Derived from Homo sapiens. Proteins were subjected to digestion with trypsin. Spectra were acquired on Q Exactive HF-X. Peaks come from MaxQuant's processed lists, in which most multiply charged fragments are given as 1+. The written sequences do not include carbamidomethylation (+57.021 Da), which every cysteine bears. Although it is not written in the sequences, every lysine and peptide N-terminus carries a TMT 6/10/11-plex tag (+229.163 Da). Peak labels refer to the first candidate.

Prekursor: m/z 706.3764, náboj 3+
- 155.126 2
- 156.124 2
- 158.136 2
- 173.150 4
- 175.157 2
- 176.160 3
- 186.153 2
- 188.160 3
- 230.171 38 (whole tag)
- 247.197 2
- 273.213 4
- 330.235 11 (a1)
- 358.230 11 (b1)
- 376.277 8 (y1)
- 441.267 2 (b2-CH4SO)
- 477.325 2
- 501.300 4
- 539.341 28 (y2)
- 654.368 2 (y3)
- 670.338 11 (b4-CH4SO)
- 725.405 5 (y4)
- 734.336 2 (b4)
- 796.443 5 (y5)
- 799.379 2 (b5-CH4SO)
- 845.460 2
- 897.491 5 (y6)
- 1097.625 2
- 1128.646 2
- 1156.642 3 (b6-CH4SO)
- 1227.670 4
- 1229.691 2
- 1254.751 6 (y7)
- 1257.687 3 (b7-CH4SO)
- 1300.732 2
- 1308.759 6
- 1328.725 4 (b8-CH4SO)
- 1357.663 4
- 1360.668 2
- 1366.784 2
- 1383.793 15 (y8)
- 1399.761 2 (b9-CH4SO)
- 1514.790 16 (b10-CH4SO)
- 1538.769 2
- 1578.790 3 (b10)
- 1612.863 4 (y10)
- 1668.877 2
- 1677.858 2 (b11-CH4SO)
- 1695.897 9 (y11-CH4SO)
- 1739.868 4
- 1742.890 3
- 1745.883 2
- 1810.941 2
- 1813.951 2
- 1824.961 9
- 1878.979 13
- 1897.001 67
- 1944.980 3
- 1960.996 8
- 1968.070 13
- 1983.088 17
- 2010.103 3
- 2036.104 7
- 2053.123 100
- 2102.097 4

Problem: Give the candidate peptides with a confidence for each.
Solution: QM[Oxidation]NDEKTAADYK (secure, 99%)

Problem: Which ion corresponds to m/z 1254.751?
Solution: m/z 1254.751 is due to y7, that is, the last 7 residues (KTAADYK), charge 1+.